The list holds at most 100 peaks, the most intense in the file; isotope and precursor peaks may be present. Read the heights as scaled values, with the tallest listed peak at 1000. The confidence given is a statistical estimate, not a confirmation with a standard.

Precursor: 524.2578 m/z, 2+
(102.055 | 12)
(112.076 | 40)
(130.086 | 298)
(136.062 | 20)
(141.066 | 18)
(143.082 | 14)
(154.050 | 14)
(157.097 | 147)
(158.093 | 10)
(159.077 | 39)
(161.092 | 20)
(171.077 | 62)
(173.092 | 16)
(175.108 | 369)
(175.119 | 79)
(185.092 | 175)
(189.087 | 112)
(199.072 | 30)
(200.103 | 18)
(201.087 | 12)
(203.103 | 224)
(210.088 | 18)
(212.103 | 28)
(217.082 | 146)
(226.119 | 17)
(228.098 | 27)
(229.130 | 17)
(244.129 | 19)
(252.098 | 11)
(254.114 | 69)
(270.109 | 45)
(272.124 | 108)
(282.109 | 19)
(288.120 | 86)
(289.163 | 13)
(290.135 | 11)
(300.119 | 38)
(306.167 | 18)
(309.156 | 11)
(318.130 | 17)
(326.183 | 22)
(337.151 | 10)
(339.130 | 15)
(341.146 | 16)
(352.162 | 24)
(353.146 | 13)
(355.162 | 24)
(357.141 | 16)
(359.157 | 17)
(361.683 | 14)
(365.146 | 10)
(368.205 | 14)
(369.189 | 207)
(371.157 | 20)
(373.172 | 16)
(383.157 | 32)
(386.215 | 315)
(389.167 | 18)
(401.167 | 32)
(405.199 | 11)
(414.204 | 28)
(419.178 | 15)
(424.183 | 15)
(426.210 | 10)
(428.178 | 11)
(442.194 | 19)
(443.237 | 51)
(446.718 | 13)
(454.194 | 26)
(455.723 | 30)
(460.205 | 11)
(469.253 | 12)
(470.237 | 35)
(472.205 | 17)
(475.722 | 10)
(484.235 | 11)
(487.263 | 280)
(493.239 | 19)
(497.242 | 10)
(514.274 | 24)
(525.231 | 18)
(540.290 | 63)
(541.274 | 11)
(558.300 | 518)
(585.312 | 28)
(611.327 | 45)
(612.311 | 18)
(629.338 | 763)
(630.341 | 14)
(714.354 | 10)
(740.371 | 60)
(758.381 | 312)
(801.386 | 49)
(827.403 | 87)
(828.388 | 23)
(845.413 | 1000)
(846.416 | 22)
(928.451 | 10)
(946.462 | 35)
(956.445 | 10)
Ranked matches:
  TTSEAATPNR, probability 99%
Modified residues: none | Matched intensity: 81% | Cleavages seen: 9 of 9 | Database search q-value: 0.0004 | Order not fixed by the main ion series: none
Annotated peaks: immonium E 102.055; internal AA 143.082; y1-NH3 158.093; internal TS-CO 161.092; internal TS-H2O 171.077; internal AT 173.092; a2 175.108; y1 175.119; b2-H2O 185.092; internal TS 189.087; internal SE-H2O 199.072; internal EA 201.087; b2 203.103; internal PN 212.103; internal SE 217.082; internal AAT-H2O 226.119; internal AAT 244.129; internal SEA-H2O 270.109; b3-H2O 272.124; internal SEA 288.120; y2 289.163; b3 290.135; internal TSE-H2O 300.119; y6-H2O(2+) 306.167; internal TSE 318.130; internal SEAA 359.157; y3-H2O 368.205; y3-NH3 369.189; internal EAAT 373.172; y3 386.215; internal TSEA 389.167; b4-H2O 401.167; y8-H2O(2+) 414.204; b4 419.178; y4-H2O 469.253; y4-NH3 470.237; b5-H2O 472.205; y4 487.263; y5-H2O 540.290; y5-NH3 541.274; y5 558.300; y6-H2O 611.327; y6-NH3 612.311; y6 629.338; y6 iso1 630.341; y7-H2O 740.371; y7 758.381; y8-H2O 827.403; y8-NH3 828.388; y8 845.413; y8 iso1 846.416; y9-H2O 928.451; y9 946.462

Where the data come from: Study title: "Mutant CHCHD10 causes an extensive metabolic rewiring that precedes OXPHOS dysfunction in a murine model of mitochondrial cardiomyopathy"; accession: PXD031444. Sample source (organism): Mus musculus. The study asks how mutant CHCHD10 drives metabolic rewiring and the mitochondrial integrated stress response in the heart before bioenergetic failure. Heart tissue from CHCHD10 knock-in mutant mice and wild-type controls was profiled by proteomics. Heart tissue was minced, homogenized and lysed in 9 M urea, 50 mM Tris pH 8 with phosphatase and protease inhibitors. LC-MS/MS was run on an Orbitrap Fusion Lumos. Digested with trypsin. MS2 spectra: HCD, acquired on Orbitrap Fusion Lumos.